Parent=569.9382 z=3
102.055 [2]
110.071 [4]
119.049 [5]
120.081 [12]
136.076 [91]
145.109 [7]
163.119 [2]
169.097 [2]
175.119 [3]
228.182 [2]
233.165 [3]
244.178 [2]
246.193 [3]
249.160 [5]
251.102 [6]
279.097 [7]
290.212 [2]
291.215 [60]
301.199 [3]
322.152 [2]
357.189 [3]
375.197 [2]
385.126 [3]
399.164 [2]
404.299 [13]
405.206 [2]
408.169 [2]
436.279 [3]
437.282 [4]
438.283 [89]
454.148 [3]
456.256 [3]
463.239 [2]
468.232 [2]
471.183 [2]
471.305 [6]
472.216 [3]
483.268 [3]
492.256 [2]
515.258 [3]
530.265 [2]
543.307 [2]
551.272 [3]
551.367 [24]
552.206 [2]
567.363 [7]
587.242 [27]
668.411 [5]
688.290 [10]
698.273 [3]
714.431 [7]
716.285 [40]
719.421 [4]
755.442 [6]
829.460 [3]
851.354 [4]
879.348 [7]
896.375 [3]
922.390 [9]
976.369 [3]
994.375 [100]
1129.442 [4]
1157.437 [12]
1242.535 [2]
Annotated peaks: {"y1 +K(itraq4)": 291.215, "y2 +F": 438.283, "y3 +L": 551.367, "y4 +Y": 714.431, "y5 +D": 829.460, "b3 +(ac)-GTR": 357.189, "b4 +D": 472.216, "b5 +D": 587.242, "b6 +E": 716.285, "b7 +Y": 879.348, "b8 +D": 994.375, "b9 +Y": 1157.437, "b6-H2O": 698.273, "b8-H2O": 976.369, "a6": 688.290, "a7": 851.354, "a9": 1129.442, "internal YD-CO": 251.102, "internal YD": 279.097, "immonium E": 102.055, "immonium F": 120.081, "immonium Y": 136.076, "cleaved tag": 145.109}
Match: (ac)-GTRDDEYDYLFK(itraq4)
Probability: 99%
Close rivals: none found
Mods: acetylation on the N-terminus and an iTRAQ 4-plex tag on K12 | Molecular formula: C74[13C]3H110N17[15N]O26 | Calculated mass: 1706.7910 Da | Cleavages seen: 9 of 11 | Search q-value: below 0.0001 | Order taken from the database: G1-R3

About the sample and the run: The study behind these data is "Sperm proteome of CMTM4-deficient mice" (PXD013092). The specimen is from Mus musculus. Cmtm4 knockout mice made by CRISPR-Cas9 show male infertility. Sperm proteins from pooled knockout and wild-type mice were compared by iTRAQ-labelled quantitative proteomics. Conditions of this sample: material: sperm; itraq mix: Cmtm4 knockout and wild type. Digestion enzyme: trypsin. The experiment used Q Exactive as its mass spectrometer.